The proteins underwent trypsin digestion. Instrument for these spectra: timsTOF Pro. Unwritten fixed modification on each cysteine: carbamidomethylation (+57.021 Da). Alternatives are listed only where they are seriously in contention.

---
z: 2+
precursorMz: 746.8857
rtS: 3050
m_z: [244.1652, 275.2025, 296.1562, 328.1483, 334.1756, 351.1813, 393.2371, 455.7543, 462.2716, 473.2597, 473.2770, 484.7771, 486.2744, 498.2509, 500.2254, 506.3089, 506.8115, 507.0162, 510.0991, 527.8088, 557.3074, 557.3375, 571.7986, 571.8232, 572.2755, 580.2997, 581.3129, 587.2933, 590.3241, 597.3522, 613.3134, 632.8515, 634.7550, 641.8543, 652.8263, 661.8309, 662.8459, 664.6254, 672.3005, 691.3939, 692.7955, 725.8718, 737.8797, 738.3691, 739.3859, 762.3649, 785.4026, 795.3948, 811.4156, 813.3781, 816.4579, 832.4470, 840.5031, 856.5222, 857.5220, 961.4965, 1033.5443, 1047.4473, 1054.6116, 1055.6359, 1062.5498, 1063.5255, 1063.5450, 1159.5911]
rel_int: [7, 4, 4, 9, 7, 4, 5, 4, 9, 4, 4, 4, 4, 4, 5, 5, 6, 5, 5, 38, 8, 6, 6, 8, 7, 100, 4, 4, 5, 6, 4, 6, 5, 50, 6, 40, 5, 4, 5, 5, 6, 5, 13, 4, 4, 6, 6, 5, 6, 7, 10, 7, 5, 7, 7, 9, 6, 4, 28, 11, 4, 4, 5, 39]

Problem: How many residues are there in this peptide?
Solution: Peptide length = 13 residues.

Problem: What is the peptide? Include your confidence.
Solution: {"GLYPTEEIQIAMK": "99%"}

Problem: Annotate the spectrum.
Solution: 462.2716 (y4), 590.3241 (y5), 832.4470 (y7), 961.4965 (y8), 1062.5498 (y9), 1159.5911 (y10), 580.2997 (y10^2), 661.8309 (y11^2), 334.1756 (b3), 652.8263 (y11-H2O^2), 737.8797 (precursor-H2O^2), 738.3691 (precursor-NH3^2), 328.1483 (int(PTE)), 1063.5450 (y9 M+1)

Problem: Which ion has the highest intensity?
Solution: For m/z 580.2997, the assignment is y10^2: the last 10 residues (PTEEIQIAMK), charge 2+.